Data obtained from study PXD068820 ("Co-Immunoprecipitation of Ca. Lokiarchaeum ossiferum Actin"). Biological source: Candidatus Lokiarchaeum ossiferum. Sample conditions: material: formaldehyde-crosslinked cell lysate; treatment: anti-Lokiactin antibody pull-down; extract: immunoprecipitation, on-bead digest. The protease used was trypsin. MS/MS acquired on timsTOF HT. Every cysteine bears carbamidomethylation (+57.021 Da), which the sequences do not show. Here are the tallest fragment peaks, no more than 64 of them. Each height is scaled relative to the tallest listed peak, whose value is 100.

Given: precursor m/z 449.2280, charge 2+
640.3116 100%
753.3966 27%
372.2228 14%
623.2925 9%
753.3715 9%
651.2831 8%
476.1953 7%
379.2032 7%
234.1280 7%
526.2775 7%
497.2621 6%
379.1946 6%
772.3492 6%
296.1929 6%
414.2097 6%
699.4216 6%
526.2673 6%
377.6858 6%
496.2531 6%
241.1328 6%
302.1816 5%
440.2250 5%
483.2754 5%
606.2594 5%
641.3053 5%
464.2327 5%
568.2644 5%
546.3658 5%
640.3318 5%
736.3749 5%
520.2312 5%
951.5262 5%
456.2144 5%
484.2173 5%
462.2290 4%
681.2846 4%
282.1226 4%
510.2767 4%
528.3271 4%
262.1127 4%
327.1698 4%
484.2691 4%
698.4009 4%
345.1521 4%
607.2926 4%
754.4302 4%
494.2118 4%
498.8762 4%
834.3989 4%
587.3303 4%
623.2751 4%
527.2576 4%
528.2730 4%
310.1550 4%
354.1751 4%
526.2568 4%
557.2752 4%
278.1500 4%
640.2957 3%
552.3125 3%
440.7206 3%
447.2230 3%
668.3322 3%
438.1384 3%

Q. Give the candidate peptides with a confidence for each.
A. GSINFTMK 0.99

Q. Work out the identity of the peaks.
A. 278.1500 (y2), 379.2032 (y3), 526.2673 (y4), 640.3116 (y5), 753.3966 (y6), 623.2925 (y5-NH3), 736.3749 (y6-NH3), 354.1751 (b4-H2O), 440.2250 (p-H2O²⁺), 440.7206 (p-NH3²⁺)

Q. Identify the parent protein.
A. Transcription regulator TrmB N-terminal domain-containing protein (NEF87_000855, A0ABY6HMF9), residues 406 to 413.

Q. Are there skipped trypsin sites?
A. Missed sites: 0.